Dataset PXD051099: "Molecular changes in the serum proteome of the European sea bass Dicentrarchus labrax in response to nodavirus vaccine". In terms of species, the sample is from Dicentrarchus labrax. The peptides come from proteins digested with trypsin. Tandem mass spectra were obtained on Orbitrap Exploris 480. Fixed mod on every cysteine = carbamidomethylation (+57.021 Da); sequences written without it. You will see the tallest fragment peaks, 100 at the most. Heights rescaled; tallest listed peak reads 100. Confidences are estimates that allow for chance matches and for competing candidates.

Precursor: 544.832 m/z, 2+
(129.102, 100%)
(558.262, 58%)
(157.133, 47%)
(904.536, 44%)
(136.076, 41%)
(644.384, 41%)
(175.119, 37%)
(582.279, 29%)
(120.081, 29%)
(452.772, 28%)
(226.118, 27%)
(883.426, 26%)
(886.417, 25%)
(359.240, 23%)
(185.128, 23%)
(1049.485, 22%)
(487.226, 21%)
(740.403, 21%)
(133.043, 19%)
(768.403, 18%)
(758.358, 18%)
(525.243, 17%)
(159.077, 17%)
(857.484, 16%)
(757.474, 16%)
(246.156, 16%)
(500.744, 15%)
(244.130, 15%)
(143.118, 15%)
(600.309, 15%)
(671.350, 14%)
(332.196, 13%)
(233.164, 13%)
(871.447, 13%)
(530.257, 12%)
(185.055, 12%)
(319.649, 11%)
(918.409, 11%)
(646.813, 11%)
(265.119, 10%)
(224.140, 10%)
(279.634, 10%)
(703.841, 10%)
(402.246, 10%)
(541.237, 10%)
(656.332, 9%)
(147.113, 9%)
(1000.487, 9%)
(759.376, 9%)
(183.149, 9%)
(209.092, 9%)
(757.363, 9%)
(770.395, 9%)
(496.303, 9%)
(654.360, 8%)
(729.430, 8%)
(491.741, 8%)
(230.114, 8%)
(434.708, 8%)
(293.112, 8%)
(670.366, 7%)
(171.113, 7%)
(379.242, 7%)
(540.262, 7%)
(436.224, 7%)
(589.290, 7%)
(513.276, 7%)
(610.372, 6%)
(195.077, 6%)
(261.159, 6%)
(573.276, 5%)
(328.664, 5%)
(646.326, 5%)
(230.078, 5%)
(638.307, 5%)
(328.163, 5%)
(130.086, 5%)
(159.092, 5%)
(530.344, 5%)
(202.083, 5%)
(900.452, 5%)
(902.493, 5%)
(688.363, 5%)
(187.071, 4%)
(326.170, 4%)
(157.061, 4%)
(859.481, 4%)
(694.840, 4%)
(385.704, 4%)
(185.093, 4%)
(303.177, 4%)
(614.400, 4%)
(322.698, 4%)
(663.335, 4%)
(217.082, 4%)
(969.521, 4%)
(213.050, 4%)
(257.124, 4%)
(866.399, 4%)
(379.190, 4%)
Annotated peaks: 175.119 -> y1 +R | 303.177 -> y2 +Q | 402.246 -> y3 +V | 530.344 -> y4 +K | 644.384 -> y5 +N | 322.698 -> y5 2+ | 757.474 -> y6 +I | 379.242 -> y6 2+ | 904.536 -> y7 +F | 452.772 -> y7 2+ | 185.128 -> b2 +AI | 332.196 -> b3 +F | 157.133 -> a2 | 120.081 -> F immonium
Call: AIFINKVQR, probability 99%
Mods: none; Chemical formula: C50H85N15O12; Matched intensity: 23%; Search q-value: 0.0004; Specificity: one end was not made by the enzyme; Order not shown by the fragments: A1-I2